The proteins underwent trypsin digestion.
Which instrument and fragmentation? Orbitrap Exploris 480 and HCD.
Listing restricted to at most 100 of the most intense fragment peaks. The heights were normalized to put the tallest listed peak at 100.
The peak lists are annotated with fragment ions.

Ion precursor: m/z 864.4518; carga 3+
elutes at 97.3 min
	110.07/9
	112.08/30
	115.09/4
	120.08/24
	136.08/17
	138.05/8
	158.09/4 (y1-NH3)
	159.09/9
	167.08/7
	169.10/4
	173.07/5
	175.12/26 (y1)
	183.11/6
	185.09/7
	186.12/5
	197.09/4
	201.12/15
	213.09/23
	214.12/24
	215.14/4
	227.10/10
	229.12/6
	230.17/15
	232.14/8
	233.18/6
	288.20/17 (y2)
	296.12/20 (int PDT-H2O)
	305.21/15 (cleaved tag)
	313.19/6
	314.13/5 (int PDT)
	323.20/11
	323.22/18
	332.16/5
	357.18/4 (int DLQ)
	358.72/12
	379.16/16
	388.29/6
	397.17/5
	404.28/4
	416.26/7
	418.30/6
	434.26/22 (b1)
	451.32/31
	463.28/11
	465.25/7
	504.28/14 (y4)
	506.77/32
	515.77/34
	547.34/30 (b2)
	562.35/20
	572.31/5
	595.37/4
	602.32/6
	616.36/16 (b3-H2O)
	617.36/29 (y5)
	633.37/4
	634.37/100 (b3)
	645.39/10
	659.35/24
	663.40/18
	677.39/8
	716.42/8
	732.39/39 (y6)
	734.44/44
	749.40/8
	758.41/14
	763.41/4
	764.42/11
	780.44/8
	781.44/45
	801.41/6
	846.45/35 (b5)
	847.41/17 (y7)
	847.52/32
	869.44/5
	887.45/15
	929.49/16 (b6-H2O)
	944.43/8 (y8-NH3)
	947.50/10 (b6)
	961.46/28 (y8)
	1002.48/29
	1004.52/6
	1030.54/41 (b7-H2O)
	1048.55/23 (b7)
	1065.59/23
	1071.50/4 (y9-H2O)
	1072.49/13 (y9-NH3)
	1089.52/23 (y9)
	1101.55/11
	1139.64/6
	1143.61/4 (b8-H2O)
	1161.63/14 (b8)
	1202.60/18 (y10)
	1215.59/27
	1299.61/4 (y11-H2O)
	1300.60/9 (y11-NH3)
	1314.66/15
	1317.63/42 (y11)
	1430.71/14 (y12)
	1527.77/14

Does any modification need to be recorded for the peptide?
Yes, it bears a TMTpro tag on the N-terminus and deamidation on N14.

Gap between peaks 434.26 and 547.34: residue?
A residue mass of 113.08, that of leucine or isoleucine (L/I), matches the observed gap of 113.08.

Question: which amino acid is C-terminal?
Arginine, symbol R.

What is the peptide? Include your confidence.
[TMTpro]-EISPDTTLLDLQNN[Deamidated]DISELR
Assignment confidence: 98%

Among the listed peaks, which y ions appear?
y1, y2, y4, y5, y6, y7, y8, y9, y10, y11 and y12.